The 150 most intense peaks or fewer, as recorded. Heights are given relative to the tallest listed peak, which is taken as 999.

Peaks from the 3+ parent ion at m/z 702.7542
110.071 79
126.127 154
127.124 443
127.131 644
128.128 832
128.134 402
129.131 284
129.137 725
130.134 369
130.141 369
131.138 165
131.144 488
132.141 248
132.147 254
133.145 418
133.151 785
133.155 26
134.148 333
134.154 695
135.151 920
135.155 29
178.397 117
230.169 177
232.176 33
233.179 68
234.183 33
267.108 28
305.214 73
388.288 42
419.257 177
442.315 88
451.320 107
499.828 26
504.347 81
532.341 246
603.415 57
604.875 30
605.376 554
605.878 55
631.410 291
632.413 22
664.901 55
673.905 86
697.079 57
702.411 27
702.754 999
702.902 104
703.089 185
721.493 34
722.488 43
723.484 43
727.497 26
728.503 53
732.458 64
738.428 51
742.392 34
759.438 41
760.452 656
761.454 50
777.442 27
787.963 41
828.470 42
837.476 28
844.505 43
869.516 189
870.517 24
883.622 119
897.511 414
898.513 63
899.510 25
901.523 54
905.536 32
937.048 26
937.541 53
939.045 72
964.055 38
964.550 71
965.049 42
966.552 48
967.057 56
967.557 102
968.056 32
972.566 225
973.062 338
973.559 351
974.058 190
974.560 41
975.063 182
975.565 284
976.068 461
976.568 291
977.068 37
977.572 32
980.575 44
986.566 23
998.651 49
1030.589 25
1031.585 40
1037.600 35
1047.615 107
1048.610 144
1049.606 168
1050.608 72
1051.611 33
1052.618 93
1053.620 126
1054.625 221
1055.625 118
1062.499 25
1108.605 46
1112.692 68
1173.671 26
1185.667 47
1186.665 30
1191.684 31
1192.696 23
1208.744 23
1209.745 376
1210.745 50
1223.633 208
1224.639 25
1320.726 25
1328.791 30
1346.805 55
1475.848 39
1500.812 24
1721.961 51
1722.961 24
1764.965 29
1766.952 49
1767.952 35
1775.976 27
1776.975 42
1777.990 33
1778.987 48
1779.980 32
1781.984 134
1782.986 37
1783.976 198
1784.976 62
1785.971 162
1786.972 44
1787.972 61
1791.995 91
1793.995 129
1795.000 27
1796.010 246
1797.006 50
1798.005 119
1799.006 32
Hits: {"(tmtpro)-NLVEHPNDK(tmtpro)K(tmtpro)": "99%"}
Chemical formula: C75[13C]21H159N19[15N]6O26; Monoisotopic mass: 2105.2415 Da; Matched intensity: 67%; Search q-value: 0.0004; Source protein: Thiosulfate sulfurtransferase RDL2, mitochondrial (RDL2, Q08742); Position in protein: 40-49
Explained peaks: imm. H = 110.071 | tag reporter = 126.127 | tag reporter = 127.124 | tag reporter = 127.131 | tag reporter = 128.128 | tag reporter = 128.134 | tag reporter = 129.131 | tag reporter = 129.137 | tag reporter = 130.134 | tag reporter = 130.141 | tag reporter = 131.138 | tag reporter = 131.144 | tag reporter = 132.141 | tag reporter = 132.147 | tag reporter = 133.145 | tag reporter = 133.151 | tag reporter = 133.155 | tag reporter = 134.148 | tag reporter = 134.154 | tag reporter = 135.151 | tag reporter = 135.155 | internal EH = 267.108 | tag ion = 305.214 | b1 = 419.257 | y2++ = 442.315 | y1 = 451.320 | y3++ = 499.828 | a2 = 504.347 | b2 = 532.341 | a3 = 603.415 | y5++ = 605.376 | y5++ 13C = 605.878 | b3 = 631.410 | b3 13C = 632.413 | y6-H2O++ = 664.901 | y6++ = 673.905 | parent-NH3+++ = 697.079 | parent+++ = 702.754 | parent+++ 13C = 703.089 | a4 = 732.458 | y7++ = 738.428 | internal PNDK(tmtpro) = 759.438 | b4 = 760.452 | b4 13C = 761.454 | y8++ = 787.963 | b9++ = 828.470 | y9++ = 844.505 | a5 = 869.516 | a5 13C = 870.517 | y2 = 883.622 | b5 = 897.511 | b5 13C = 898.513 | b5 13C2 = 899.510 | y3 = 998.651 | b7 = 1108.605 | y4 = 1112.692 | y5 = 1209.745 | y5 13C = 1210.745 | b8 = 1223.633 | b8 13C = 1224.639 | y6-H2O = 1328.791 | y6 = 1346.805 | y7 = 1475.848

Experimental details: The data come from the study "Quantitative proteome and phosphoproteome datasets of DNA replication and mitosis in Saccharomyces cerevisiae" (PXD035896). This one is from Saccharomyces cerevisiae. Cells harvested by centrifugation, rinsed with 20% TCA, digested, TMT-labelled and multiplexed; proteome and phosphopeptide-enriched fractions analysed on Orbitrap Fusion Lumos and Orbitrap Eclipse. Sample details: strain: W303; material: cells; genotype: wild type; medium: YEPD (yeast extract, peptone, glucose); method: TMT isobaric labelling. The enzyme used for digestion was trypsin. Spectra were acquired by HCD fragmentation.